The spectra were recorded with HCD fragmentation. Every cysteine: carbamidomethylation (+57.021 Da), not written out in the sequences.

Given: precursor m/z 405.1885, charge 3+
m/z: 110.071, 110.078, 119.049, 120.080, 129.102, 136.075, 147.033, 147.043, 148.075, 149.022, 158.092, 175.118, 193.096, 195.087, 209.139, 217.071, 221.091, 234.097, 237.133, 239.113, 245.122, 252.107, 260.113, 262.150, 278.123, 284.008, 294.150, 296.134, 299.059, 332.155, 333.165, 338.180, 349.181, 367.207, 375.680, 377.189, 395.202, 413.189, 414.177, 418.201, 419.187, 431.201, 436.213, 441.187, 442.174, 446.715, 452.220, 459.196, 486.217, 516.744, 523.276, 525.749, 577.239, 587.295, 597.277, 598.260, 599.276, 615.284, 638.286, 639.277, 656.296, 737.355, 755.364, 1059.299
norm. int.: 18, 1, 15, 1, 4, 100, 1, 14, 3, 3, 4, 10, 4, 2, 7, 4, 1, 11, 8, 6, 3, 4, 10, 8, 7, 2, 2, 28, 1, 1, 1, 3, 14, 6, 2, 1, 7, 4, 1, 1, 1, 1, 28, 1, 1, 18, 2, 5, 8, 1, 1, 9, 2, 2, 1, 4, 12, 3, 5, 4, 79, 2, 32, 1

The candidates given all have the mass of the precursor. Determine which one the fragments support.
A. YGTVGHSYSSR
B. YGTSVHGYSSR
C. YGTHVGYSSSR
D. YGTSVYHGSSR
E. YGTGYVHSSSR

The answer is YGTHVGYSSSR, option C. Matches among the b and y ions: 8 for A, 6 for B, 12 for C, 6 for D and 8 for E.

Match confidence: 0.99
Fragment assignments: 110.071 imm H, 136.075 imm Y, 158.092 y1-NH3, 175.118 y1, 193.096 a2, 209.139 internal HV-CO, 221.091 b2, 237.133 internal HV, 239.113 internal TH, 245.122 y2-NH3, 262.150 y2, 278.123 internal GTH-H2O, 296.134 internal GTH, 332.155 y3-NH3, 338.180 internal THV, 349.181 y3, 395.202 internal GTHV, 418.201 y4-H2O, 419.187 y4-NH3, 431.201 a4, 436.213 y4, 441.187 b4-H2O, 446.715 y8++, 459.196 b4, 516.744 y10-H2O++, 525.749 y10++, 587.295 a6, 597.277 b6-H2O, 599.276 y5, 615.284 b6, 638.286 y6-H2O, 656.296 y6, 737.355 y7-H2O, 755.364 y7